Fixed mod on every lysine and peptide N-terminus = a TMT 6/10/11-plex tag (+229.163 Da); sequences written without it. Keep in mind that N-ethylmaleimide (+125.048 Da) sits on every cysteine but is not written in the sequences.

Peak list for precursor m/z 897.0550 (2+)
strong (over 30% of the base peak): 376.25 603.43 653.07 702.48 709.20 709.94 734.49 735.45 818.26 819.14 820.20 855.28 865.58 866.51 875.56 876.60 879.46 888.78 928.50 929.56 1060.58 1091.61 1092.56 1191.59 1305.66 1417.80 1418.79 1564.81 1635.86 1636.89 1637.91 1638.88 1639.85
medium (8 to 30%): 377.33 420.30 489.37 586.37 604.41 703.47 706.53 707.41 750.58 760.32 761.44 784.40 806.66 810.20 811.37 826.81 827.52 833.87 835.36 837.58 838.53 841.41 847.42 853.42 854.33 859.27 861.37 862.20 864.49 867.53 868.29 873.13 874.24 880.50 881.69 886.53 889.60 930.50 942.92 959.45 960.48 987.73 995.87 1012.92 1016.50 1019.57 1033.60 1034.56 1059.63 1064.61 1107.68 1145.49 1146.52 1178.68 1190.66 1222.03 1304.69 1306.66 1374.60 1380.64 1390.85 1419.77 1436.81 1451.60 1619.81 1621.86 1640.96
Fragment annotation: 376.25: y1+ | 489.37: y2+ | 586.37: y3-NH3+ | 603.43: y3+ | 604.41: y3+ iso1 | 653.07: b7++ | 702.48: y4+ | 703.47: y4+ iso1 | 706.53: a2+ | 709.20: y8++ | 734.49: b2+ | 837.58: a3+ | 847.42: b3-H2O+ | 865.58: b3+ | 928.50: y6+ | 1059.63: y7+ | 1091.61: b5+ | 1190.66: b6+ | 1304.69: b7+ | 1417.80: b8+
Putative peptide: FKMPEVNIK
Match confidence: 0.99
Also possible: none found
Mods: only the fixed ones
Molecular formula: C75[13C]12H144N15[15N]3O19S
Calculated monoisotopic mass: 1792.0889 Da
Share of listed intensity explained: 23%
Backbone bonds with an ion: 7 of 8
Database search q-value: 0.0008
Neutral mass: 1792.095 Da
Residues whose order the peaks leave open: P4-E5

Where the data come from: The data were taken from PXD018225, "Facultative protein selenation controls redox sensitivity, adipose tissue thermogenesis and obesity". organism=Mus musculus. The sample was digested using trypsin. The instrument in this experiment was LTQ Orbitrap Velos; ions were fragmented by CID. Expect fragment mass errors of up to 0.5 m/z.